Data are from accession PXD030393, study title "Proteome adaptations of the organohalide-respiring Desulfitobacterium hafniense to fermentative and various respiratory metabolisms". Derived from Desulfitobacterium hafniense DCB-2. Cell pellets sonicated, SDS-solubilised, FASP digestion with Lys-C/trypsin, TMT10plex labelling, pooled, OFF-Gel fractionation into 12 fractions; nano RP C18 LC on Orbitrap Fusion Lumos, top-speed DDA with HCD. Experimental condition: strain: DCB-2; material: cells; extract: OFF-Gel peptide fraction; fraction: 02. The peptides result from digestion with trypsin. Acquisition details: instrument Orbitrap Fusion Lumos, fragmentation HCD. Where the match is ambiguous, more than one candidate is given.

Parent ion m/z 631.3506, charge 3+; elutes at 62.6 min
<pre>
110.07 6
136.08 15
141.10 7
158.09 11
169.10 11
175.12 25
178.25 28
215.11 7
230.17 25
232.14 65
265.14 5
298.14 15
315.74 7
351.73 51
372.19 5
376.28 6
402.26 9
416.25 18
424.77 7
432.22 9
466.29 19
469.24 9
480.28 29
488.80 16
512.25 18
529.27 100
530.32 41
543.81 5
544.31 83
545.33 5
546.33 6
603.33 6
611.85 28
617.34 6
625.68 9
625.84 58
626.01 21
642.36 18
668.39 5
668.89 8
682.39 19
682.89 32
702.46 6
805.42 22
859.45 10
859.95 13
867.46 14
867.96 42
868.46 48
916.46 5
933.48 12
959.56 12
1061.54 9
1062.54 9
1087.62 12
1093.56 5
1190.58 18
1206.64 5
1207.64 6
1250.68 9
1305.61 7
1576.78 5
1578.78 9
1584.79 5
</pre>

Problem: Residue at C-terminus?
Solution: Arginine (R)

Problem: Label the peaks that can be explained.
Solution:
  175.12 y(1) +R
  232.14 y(2) +G
  432.22 y(4) +AE
  529.27 y(5) +P
  265.14 y(5)^2+
  642.36 y(6) +I
  805.42 y(7) +Y
  933.48 y(8) +Q
  1061.54 y(9) +Q
  1190.58 y(10) +E
  1305.61 y(11) +D
  702.46 b(2) +(+229.16)-K(+229.16)D
  351.73 b(2)^2+
  416.25 b(3)^2+ +E
  959.56 b(4) +Q
  480.28 b(4)^2+
  1087.62 b(5) +Q
  544.31 b(5)^2+
  1250.68 b(6) +Y
  625.84 b(6)^2+
  682.39 b(7)^2+ +I
  158.09 y(1)-NH3
  215.11 y(2)-NH3
  512.25 y(5)-NH3
  916.46 y(8)-NH3
  617.34 b(6)-NH3^2+
  625.68 precursor-NH3^3+
  141.10 int(PA-CO)
  169.10 int(PA)
  298.14 int(PAE)
  136.08 immonium Y
  230.17 whole tag
  1062.54 y(9) isotope

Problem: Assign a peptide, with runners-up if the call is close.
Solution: (+229.16)-K(+229.16)DEQQYIPAEGR (confidence 99%)

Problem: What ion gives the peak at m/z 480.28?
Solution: That's b(4)^2+ at m/z 480.28, in other words the first 4 residues (KDEQ), charge 2+.

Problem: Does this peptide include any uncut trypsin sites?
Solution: 1, C-terminal to K1.

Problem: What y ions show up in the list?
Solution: y1, y2, y4, y5, y6, y7, y8, y9, y10 and y11.

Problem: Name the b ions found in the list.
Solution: b2, b3, b4, b5, b6 and b7.